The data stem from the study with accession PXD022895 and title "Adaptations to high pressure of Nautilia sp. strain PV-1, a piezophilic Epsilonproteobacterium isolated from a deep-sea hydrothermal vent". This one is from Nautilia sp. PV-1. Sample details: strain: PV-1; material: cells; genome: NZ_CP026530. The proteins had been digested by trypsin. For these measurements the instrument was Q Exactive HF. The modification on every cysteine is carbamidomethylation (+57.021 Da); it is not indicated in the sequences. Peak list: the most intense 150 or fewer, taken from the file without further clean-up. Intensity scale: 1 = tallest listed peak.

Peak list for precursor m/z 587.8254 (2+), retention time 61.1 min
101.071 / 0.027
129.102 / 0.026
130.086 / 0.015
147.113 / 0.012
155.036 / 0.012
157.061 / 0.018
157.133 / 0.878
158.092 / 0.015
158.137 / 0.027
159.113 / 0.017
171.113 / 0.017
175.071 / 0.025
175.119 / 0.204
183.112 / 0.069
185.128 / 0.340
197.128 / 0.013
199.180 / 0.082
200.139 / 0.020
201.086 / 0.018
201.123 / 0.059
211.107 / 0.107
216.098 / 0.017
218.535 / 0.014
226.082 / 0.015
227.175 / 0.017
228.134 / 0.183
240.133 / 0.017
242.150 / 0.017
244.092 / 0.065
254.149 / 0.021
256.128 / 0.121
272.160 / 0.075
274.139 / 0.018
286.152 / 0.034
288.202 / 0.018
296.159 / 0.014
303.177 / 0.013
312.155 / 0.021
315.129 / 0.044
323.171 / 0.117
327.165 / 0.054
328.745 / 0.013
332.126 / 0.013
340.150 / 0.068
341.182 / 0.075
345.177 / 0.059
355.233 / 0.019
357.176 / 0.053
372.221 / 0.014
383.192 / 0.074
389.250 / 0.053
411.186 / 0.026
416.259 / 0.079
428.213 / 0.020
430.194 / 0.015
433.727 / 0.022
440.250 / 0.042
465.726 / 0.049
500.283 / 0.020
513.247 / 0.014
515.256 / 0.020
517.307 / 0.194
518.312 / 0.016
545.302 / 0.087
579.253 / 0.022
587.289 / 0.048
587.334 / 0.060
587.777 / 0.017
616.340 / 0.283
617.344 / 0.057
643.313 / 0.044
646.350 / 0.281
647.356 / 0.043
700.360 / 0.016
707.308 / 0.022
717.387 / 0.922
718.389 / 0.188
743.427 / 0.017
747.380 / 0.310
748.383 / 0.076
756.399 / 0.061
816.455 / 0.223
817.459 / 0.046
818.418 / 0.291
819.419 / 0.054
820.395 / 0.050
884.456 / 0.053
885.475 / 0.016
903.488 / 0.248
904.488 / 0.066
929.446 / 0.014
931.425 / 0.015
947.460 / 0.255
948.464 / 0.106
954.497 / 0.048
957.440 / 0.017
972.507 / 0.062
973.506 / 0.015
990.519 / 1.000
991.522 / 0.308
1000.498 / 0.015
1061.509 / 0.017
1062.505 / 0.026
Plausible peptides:
1. AISSVAEQTIR, 99%
Modifications: none | Chemical formula: C49H87N15O18 | Precursor mass error: +0.8 ppm | Explained intensity: 63% | Bonds covered: 9 of 10 | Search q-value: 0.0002 | Protein: histidine kinase (NAMH_0362, B9L827) | Neutral mass: 1173.636 Da
Peak assignments: 175.119: y1 | 288.202: y2 | 389.250: y3 | 517.307: y4 | 646.350: y5 | 717.387: y6 | 816.455: y7 | 903.488: y8 | 990.519: y9 | 185.128: b2 | 272.160: b3 | 158.092: y1-NH3 | 372.221: y3-NH3 | 500.283: y4-NH3 | 700.360: y6-NH3 | 885.475: y8-H2O | 972.507: y9-H2O | 254.149: b3-H2O | 341.182: b4-H2O | 440.250: b5-H2O | 157.133: a2 | 157.061: int(SS-H2O) | 171.113: int(VA) | 175.071: int(SS) | 183.112: int(IS-H2O) | 201.086: int(AE) | 201.123: int(IS) | 256.128: int(SSV-H2O) | 274.139: int(SSV) | 345.177: int(SSVA) | 428.213: int(VAEQ) | 430.194: int(AEQT) | 101.071: immonium Q | 158.137: a2 13C | 518.312: y4 13C | 647.356: y5 13C | 718.389: y6 13C | 817.459: y7 13C | 904.488: y8 13C | 973.506: y9-H2O 13C | 991.522: y9 13C